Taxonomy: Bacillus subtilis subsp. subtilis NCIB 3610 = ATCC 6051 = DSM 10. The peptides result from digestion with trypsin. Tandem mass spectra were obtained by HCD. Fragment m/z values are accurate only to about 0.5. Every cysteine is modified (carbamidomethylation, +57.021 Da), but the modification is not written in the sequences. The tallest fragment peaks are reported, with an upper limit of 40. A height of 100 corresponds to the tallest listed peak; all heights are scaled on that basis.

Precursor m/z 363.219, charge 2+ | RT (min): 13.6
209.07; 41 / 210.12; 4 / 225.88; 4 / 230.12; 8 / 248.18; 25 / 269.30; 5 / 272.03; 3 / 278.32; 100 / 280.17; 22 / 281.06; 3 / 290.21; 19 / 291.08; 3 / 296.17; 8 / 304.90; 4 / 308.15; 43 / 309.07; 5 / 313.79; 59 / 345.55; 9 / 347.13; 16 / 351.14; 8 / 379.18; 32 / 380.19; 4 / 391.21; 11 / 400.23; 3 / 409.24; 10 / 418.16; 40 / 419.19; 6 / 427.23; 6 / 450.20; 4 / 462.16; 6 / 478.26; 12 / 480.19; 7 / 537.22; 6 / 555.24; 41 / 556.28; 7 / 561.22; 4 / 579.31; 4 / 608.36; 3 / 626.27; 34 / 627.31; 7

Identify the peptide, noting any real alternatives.
VAHAVTK [0.99]

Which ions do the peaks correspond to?
230.12 -> y(2)-H2O+ | 248.18 -> y(2)+ | 278.32 -> y(5)++ | 280.17 -> a(3)+ | 290.21 -> b(6)++ or b(3)-H2O+ | 308.15 -> b(3)+ | 313.79 -> y(6)++ | 347.13 -> y(3)+ | 351.14 -> a(4)+ | 379.18 -> b(4)+ | 380.19 -> b(4)+ iso1 | 400.23 -> y(4)-H2O+ | 418.16 -> y(4)+ | 419.19 -> y(4)+ iso1 | 450.20 -> a(5)+ | 478.26 -> b(5)+ | 537.22 -> y(5)-H2O+ | 555.24 -> y(5)+ | 556.28 -> y(5)+ iso1 | 561.22 -> b(6)-H2O+ | 579.31 -> b(6)+ | 608.36 -> y(6)-H2O+ | 626.27 -> y(6)+ | 627.31 -> y(6)+ iso1

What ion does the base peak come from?
m/z 278.32 is due to y(5)++, that is, the last 5 residues (HAVTK), charge 2+.

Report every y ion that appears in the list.
y2, y3, y4, y5 and y6.

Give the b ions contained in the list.
b3, b4, b5 and b6.

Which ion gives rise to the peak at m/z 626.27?
m/z 626.27 corresponds to y(6)+, i.e. the last 6 residues (AHAVTK), charge 1+.